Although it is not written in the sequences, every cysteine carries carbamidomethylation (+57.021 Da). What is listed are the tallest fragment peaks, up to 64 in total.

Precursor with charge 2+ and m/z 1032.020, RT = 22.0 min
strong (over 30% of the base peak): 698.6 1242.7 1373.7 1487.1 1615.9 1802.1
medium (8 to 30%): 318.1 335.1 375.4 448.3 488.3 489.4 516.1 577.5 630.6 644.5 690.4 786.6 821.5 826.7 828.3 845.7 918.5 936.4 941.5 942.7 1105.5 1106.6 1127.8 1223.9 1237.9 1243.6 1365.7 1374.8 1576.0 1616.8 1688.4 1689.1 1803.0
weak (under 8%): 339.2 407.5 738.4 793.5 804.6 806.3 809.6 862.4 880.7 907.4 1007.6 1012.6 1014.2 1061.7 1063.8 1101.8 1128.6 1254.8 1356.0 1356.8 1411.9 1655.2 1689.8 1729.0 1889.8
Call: NYGIEIMDWDQPLLISR
Match confidence: 0.99
Calculated mass: 2062.0194 Da
Matched intensity: 76%
Cleavages seen: 12 of 16
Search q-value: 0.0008
Annotated peaks:
ion	m/z
y3	375.4
y4	488.3
y6	698.6
y7	826.7
y8	941.5
y9	1127.8
y10	1242.7
y11	1373.7
y12	1487.1
y13	1615.9
y14	1729.0
b3	335.1
b4	448.3
b5	577.5
b6	690.4
b7	821.5
b8	936.4
b10	1237.9
b11	1365.7
b13	1576.0
b14	1689.1
b15	1802.1
y7-NH3	809.6
y11-H2O	1356.0
y11-NH3	1356.8
b3-NH3	318.1
b7-NH3	804.6
b8-H2O	918.5
b9-NH3	1105.5
a7	793.5
y8 M+1	942.7
y9 M+1	1128.6
y10 M+1	1243.6
y11 M+1	1374.8
y13 M+1	1616.8
b15 M+1	1803.0

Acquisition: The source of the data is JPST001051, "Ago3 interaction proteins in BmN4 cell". The sample comes from Bombyx mori. Experimental condition: strain: BmN4; material: cell lysate; extract: anti-Ago3 immunoprecipitate. Digestion of the proteins employed trypsin. The fragmentation method was CID, and the measurements were made on LTQ Orbitrap Velos. The fragment scans are low resolution (about ±0.5 m/z).